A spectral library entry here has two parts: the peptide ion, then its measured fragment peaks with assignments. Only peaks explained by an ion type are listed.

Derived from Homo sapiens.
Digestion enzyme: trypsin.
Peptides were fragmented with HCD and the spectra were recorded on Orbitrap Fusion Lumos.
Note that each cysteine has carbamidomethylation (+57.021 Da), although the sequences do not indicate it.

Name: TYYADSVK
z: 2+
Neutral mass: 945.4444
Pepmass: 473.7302
         m/e       height        label
     129.102           59       y1-H2O
     136.076          174       imm. Y
     147.113           70           y1
     237.124          999           a2
     265.118          236           b2
     333.214           52           y3
     350.135           56 internal YAD
     448.240           57           y4
     519.278          170           y5
     682.341          923           y6
     845.403           52           y7
Match probability: 99%